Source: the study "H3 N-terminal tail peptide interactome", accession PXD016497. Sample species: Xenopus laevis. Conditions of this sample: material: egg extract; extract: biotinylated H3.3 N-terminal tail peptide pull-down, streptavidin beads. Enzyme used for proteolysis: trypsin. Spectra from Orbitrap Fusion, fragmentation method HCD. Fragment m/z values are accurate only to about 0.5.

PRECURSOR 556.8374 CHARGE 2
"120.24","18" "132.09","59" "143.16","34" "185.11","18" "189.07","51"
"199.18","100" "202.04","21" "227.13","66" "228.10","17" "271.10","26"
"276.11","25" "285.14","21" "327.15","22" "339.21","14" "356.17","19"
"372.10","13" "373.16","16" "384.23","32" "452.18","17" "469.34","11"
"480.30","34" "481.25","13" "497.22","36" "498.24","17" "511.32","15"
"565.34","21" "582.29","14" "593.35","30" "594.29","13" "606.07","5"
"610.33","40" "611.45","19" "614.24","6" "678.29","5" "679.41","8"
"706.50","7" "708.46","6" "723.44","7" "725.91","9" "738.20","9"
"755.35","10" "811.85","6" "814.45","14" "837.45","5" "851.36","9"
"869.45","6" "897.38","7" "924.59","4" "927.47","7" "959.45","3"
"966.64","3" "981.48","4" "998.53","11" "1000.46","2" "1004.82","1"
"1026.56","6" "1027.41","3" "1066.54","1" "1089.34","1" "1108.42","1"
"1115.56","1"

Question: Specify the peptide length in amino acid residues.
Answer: 11 amino acid residues.

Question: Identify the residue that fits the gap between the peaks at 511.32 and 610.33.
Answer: The residue matching the gap of 99.01 is valine (V), residue mass 99.07.

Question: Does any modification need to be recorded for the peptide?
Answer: The answer is no.

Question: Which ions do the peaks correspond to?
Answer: y1 +I (132.09) | y2 +G (189.07) | y3 +S (276.11) | b2 +LL (227.13) | b5 +IGN (511.32) | b6 +V (610.33) | b7 +L (723.44) | b8 +N (837.45) | b9 +S (924.59) | y4-H2O (372.10) | y4-NH3 (373.16) | y8-H2O (755.35) | y9-NH3 (869.45) | b6-NH3 (593.35) | b7-NH3 (706.50) | a2 (199.18) | b6-NH3+i (594.29) | b6+i (611.45)

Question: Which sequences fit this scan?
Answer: LLIGNVLNSGI
How sure: 99%
Runners-up: n/a

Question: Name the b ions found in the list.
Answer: b2, b5, b6, b7, b8 and b9.

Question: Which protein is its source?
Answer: Cell division control protein (cdc6.S, P79946), residues 544 to 554; number of other genes with the same peptide: 3.